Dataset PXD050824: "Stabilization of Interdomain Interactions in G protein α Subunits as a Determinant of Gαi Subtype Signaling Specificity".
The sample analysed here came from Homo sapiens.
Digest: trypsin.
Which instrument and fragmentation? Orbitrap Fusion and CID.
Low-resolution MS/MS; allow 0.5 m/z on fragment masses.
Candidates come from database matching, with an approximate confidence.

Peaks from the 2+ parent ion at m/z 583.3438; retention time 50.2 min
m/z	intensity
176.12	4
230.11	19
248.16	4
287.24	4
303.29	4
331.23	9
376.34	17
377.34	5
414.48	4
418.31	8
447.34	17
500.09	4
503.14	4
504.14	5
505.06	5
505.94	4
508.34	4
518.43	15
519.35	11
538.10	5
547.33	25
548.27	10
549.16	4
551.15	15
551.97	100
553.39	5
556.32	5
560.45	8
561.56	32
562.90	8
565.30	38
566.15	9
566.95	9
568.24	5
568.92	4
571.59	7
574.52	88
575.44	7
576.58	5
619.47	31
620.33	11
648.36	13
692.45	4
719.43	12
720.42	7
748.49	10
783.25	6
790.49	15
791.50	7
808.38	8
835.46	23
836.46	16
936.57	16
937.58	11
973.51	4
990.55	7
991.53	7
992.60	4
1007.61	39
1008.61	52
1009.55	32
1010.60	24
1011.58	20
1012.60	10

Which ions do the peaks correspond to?
a1 at 303.29 | b1 at 331.23 | y1 at 376.34 | y1+i at 377.34 | b2 at 418.31 | y2 at 447.34 | y3 at 518.43 | b3 at 547.33 | b3+i at 548.27 | precursor-H2O²⁺ at 574.52 | y4 at 619.47 | y4+i at 620.33 | b4 at 648.36 | b5 at 719.43 | b5+i at 720.42 | y5 at 748.49 | b6 at 790.49 | b6+i at 791.50 | y6 at 835.46 | y6+i at 836.46

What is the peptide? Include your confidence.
{"(tmt)-TSETAAK(tmt)": "99%"}

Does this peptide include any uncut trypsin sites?
No missed sites.

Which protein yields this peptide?
Transport and Golgi organization protein 1 homolog (MIA3, Q5JRA6), residues 791 to 797.

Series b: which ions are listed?
b1, b2, b3, b4, b5 and b6.

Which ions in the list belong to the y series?
y1, y2, y3, y4, y5 and y6.